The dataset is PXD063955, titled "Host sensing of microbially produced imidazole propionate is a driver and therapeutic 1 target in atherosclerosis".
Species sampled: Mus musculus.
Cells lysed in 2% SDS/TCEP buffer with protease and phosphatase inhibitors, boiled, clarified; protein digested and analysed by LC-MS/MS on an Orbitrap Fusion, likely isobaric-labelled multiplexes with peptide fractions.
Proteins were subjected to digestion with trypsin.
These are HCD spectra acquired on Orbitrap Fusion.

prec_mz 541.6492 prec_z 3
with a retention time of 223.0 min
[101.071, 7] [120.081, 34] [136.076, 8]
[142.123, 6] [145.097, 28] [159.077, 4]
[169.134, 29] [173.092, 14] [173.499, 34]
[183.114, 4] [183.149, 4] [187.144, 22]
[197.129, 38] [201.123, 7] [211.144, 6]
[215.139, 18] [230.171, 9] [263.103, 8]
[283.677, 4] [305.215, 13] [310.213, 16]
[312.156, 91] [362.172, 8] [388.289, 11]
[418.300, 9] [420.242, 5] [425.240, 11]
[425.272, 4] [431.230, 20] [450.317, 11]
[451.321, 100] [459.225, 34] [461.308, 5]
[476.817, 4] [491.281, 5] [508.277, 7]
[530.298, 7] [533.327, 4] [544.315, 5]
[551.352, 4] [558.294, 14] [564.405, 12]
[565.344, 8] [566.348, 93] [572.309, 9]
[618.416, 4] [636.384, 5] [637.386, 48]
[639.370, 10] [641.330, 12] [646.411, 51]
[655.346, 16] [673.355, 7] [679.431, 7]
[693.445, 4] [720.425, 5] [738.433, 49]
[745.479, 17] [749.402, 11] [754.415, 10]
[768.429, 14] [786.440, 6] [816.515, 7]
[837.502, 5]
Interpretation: ITLPVDFVTADK(tmtpro)
Est. probability: 99%
Alternatives: none close
Mods: a TMTpro tag on K12; Formula: C69[13C]7H124N14[15N]2O22; From protein: Phosphoglycerate kinase 1 (Pgk1, P09411); Protein's organism: Mus musculus; Precursor neutral mass: 1621.926 Da; Order not shown by the fragments: I1-T2, L3-P4, V5-D6
What each peak is: [(120.081, "immonium F"), (145.097, "int TA-CO"), (173.092, "int TA"), (183.114, "int VT-H2O"), (183.149, "int LP-CO"), (187.144, "a2"), (197.129, "b2-H2O"), (201.123, "int VT"), (211.144, "int LP"), (215.139, "b2"), (263.103, "int DF"), (283.677, "y2^2+"), (305.215, "whole tag"), (310.213, "b3-H2O"), (312.156, "int PVD"), (362.172, "int VDF"), (425.240, "int LPVD"), (425.272, "b4"), (451.321, "y1"), (459.225, "int PVDF"), (558.294, "int PVDFV"), (566.348, "y2"), (637.386, "y3"), (639.370, "b6"), (720.425, "y4-H2O"), (738.433, "y4"), (768.429, "b7-H2O"), (786.440, "b7"), (837.502, "y5")]